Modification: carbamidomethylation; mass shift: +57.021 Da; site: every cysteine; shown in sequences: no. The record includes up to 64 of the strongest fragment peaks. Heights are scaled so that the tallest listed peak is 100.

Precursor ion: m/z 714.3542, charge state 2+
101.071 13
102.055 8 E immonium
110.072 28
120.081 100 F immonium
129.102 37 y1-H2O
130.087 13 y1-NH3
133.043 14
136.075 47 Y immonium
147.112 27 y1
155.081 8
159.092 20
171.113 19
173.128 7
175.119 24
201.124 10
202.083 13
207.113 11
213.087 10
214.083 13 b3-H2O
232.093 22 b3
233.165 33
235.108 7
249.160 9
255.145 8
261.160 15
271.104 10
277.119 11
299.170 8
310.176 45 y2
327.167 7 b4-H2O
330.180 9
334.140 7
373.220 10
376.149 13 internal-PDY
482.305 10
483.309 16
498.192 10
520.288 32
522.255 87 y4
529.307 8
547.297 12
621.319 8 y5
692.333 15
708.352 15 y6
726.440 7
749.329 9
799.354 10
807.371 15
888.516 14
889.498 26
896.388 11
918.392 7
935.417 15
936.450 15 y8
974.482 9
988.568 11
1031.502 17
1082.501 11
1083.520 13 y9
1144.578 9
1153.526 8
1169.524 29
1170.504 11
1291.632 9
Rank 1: SGSLFEVSVPDYK
Confidence in the match: 99%
Also possible: n/a
PTMs: none; Theoretical neutral mass: 1426.6980 Da; Bond coverage: 8 of 12; Precursor neutral mass: 1426.694 Da; Order not shown by the fragments: S1-S3, E6-V7, P10-D11

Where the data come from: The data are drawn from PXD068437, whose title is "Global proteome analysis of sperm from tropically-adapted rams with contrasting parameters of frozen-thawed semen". Species of origin: Ovis aries. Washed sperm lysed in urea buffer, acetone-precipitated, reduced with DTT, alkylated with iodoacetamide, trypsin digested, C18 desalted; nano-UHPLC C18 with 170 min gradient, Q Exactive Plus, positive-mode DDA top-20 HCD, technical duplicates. Conditions of this sample: strain: hair sheep. The digest was prepared with trypsin. Spectra from Q Exactive Plus.